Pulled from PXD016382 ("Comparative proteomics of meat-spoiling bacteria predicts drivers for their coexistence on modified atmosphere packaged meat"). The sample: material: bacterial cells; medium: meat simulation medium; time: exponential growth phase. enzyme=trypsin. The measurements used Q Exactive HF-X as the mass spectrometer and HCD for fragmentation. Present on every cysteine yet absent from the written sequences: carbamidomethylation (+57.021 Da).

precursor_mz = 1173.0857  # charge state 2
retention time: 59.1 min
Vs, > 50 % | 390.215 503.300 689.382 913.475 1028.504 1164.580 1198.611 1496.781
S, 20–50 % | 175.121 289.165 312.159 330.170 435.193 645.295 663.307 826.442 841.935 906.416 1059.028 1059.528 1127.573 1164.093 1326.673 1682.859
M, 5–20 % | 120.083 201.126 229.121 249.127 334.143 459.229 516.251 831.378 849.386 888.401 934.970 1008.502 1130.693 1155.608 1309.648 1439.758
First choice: EVTFGEWGLQAVDSHWITNR
P(correct): 99%
Modified residues: none
Elemental formula: C106H153N29O32
Intensity explained: 95%
Cleavages seen: 17 of 19
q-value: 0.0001
Neutral mass: 2344.157 Da
Order not shown by the fragments: E1-V2, G5-E6
Labelled peaks: 120.083 -> immonium F | 175.121 -> y1 | 201.126 -> a2 | 229.121 -> b2 | 249.127 -> int(TF) | 289.165 -> y2 | 312.159 -> b3-H2O | 330.170 -> b3 | 334.143 -> int(FGE) | 390.215 -> y3 | 435.193 -> int(TFGE) | 459.229 -> b4-H2O | 503.300 -> y4 | 516.251 -> b5-H2O | 645.295 -> b6-H2O | 663.307 -> b6 | 689.382 -> y5 | 826.442 -> y6 | 831.378 -> b7-H2O | 841.935 -> y14++ | 849.386 -> b7 | 888.401 -> b8-H2O | 906.416 -> b8 | 913.475 -> y7 | 934.970 -> y16++ | 1008.502 -> y17++ | 1028.504 -> y8 | 1059.028 -> y18++ | 1059.528 -> y18++ M+1 | 1127.573 -> y9 | 1164.580 -> precursor-NH3++ | 1198.611 -> y10 | 1309.648 -> y11-NH3 | 1326.673 -> y11 | 1439.758 -> y12 | 1496.781 -> y13 | 1682.859 -> y14